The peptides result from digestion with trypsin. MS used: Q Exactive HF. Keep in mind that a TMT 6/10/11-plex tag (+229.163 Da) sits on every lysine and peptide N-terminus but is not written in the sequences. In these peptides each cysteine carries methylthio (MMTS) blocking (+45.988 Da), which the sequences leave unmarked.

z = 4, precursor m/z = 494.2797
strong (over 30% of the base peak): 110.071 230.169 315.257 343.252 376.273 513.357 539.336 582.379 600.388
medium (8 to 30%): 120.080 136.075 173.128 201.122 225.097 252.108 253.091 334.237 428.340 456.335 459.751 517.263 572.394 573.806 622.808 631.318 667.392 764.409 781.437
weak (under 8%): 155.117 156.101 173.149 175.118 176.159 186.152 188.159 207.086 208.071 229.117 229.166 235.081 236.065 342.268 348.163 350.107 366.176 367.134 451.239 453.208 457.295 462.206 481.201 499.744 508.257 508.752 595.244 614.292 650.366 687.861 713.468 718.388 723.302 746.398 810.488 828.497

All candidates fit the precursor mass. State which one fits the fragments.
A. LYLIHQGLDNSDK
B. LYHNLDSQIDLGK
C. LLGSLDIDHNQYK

C fits best.

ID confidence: 0.99
Assigned peaks:
* 110.071 = immonium H
* 136.075 = immonium Y
* 173.128 = internal SL-28
* 201.122 = internal SL
* 225.097 = internal DH-28
* 229.117 = internal LD
* 230.169 = cleaved tag
* 252.108 = internal HN
* 253.091 = internal DH
* 315.257 = a1
* 343.252 = b1
* 366.176 = internal IDH
* 367.134 = internal DHN
* 376.273 = y1
* 428.340 = a2
* 451.239 = y5-17^2
* 456.335 = b2
* 459.751 = y5^2
* 481.201 = internal DIDH
* 508.257 = y6-18^2
* 508.752 = y6-17^2
* 513.357 = b3
* 517.263 = y6^2
* 539.336 = y2
* 572.394 = a4
* 573.806 = y7^2
* 582.379 = b4-18
* 600.388 = b4
* 622.808 = y8-17^2
* 631.318 = y8^2
* 650.366 = y3-17
* 667.392 = y3
* 687.861 = y9^2
* 713.468 = b5
* 718.388 = b11^2
* 764.409 = y4-17
* 781.437 = y4
* 810.488 = b6-18
* 828.497 = b6